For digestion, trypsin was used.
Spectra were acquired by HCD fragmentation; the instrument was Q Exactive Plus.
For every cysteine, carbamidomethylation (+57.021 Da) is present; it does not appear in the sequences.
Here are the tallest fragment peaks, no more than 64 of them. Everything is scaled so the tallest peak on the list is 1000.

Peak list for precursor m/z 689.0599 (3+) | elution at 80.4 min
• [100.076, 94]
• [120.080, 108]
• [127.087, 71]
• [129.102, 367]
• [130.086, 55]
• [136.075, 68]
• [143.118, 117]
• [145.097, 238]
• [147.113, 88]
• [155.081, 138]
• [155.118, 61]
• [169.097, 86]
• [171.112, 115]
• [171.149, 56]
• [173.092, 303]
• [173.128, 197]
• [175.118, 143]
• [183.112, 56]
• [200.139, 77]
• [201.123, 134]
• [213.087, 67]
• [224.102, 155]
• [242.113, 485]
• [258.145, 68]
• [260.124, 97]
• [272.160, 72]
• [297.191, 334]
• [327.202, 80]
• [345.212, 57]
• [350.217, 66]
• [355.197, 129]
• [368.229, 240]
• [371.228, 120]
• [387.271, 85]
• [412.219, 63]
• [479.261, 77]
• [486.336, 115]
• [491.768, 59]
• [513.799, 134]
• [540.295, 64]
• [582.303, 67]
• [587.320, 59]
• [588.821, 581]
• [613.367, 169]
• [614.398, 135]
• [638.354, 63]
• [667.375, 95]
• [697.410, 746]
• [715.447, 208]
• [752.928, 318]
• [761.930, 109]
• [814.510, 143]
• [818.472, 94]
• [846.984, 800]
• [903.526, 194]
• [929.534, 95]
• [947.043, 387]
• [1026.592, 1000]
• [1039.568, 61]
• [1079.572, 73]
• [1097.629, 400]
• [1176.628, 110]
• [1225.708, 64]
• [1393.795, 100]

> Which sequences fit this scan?
ATSLGLEPAKAPDVTQVLVR
Conf.: near certain, 99%

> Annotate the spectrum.
internal-LG-CO (143.118); a2 (145.097); b2-H2O (155.081); internal-PA (169.097); internal-LG (171.112); b2 (173.092); internal-SL-CO (173.128); y1 (175.118); internal-SL-H2O (183.112); internal-AK (200.139); internal-SL (201.123); internal-PD (213.087); b3-H2O (242.113); internal-SLG (258.145); b3 (260.124); internal-PAK (297.191); b4-H2O (355.197); internal-PAKA (368.229); internal-SLGL (371.228); y3 (387.271); b5-H2O (412.219); y4 (486.336); y9^2 (513.799); y11^2 (613.367); y5 (614.398); y13^2 (697.410); y6 (715.447); y14-H2O^2 (752.928); y14^2 (761.930); y7 (814.510); y15^2 (818.472); y16^2 (846.984); y17^2 (903.526); y8 (929.534); y18^2 (947.043); y9 (1026.592); b11 (1039.568); y10 (1097.629)

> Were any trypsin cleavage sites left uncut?
1 missed: after K10.

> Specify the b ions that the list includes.
b2, b3 and b11.